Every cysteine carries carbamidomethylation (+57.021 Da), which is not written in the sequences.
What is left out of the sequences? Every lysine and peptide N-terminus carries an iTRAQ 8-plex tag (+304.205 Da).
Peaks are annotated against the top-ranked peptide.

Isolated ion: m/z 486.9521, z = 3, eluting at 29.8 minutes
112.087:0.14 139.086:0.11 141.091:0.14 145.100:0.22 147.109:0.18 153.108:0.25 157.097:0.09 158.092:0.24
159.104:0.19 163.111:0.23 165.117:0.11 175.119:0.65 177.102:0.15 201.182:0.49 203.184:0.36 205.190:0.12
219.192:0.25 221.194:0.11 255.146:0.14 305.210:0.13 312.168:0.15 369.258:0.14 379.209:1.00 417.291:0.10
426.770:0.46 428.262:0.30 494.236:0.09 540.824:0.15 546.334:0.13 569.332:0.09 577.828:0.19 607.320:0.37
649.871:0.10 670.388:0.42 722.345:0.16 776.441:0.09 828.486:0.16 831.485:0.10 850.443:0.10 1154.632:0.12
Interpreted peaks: 112.087 Imm-R-NH3, 158.092 y1-NH3, 175.119 y1, 305.210 cleaved tag, 369.258 b1 2+, 379.209 y3, 426.770 b2 2+, 494.236 y4, 540.824 b4 2+, 569.332 b5 2+, 607.320 y5, 722.345 y6
Top hit: KDLDGFR [almost certain, 99%]
Monoisotopic mass: 1457.8452 Da
Error: -7.3 ppm
Share of listed intensity explained: 41%
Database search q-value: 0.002
Taxon: Capra hircus
Observed mass: 1457.834 Da

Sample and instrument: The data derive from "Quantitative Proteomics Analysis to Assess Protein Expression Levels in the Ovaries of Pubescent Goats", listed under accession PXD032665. Taxonomy: Capra hircus. The sample: strain: Anhui white goat; material: ovary; itraq mix: prepubertal and pubertal ovaries. The peptides come from proteins digested with trypsin. Data were collected on Q Exactive HF.